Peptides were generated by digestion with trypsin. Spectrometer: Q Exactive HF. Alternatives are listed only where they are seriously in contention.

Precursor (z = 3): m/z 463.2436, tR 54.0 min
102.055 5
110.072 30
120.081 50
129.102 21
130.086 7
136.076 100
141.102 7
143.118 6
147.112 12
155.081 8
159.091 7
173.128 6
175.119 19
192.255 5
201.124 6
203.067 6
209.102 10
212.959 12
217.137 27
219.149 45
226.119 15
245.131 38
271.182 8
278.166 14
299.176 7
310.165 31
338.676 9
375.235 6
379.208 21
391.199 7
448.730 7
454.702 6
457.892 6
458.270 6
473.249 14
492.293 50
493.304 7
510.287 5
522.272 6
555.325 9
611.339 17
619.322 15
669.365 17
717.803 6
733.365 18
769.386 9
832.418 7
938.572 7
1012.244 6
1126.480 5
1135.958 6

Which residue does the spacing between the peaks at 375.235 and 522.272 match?
Gap: 147.037 | Match: methionine (M) with oxidation | Residue mass: 147.035

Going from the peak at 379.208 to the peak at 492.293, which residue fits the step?
The step is 113.085; leucine or isoleucine (L/I) has residue mass 113.084 and matches it.

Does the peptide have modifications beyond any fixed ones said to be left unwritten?
Yes. To be listed: oxidation on M10.

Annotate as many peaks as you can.
175.119	y1
375.235	y3
522.272	y4
619.322	y5
310.165	y5²⁺
338.676	y6²⁺
733.365	y7
209.102	b2
379.208	b4
492.293	b5
458.270	y4-CH4SO
555.325	y5-CH4SO
278.166	y5-CH4SO²⁺
669.365	y7-CH4SO
155.081	int. GP
173.128	int. SL-CO
201.124	int. SL
391.199	int. GLYG
110.072	H immonium
136.076	Y immonium

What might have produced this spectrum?
HALGLYGGPM[+15.9949]SLR
Conf.: 99%

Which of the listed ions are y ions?
y1, y3, y4, y5, y6 and y7.